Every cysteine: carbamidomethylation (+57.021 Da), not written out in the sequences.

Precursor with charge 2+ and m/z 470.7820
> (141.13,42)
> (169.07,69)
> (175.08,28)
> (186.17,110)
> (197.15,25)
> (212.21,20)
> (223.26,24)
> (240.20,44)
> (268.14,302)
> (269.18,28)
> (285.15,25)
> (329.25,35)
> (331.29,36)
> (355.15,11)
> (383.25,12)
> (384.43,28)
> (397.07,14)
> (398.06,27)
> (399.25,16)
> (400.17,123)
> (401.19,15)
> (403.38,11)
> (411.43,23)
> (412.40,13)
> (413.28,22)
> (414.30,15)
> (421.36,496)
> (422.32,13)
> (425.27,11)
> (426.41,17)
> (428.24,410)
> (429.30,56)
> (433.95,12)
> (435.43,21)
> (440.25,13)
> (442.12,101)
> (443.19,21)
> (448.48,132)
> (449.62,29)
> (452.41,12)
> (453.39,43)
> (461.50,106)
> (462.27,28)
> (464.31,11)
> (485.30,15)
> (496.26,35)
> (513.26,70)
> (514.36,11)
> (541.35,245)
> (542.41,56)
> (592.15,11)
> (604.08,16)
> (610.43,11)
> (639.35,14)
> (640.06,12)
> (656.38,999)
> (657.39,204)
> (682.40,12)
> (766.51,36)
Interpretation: KGVN(+0.98)LPGVR
Posterior probability: 0.98
Modifications: deamidation on N4
Formula: C41H73N13O12
Calculated monoisotopic mass: 939.5502 Da
Precursor error: -0.8 ppm
Intensity explained: 67%
Backbone bonds with an ion: 6 of 8
Source protein: Pyruvate kinase (pyk, Q99TG5)
Location: 156-164
Stretches of unproven order: K1-G2, G7-V8
Ion assignments: 169.07 = b2-NH3; 175.08 = y1; 186.17 = b2; 268.14 = b3-NH3; 285.15 = b3; 331.29 = y3; 400.17 = b4; 401.19 = b4 M+1; 428.24 = y4; 429.30 = y4 M+1; 461.50 = parent-H2O^2; 496.26 = b5-NH3; 513.26 = b5; 514.36 = b5 M+1; 541.35 = y5; 542.41 = y5 M+1; 656.38 = y6; 657.39 = y6 M+1; 766.51 = b8

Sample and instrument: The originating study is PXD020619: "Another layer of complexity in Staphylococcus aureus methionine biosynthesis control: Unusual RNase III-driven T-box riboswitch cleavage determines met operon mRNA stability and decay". Sample species: Staphylococcus aureus subsp. aureus str. Newman. Sample details: strain: Newman; material: cells; medium: chemically defined medium without methionine; treatment: methionine addition after methionine deprivation; dose: 10 mM methionine; time: 240 min after methionine addition; method: Orbitrap Elite, label-free. The protease used was trypsin. Fragmentation was done with CID. Expect fragment mass errors of up to 0.5 m/z.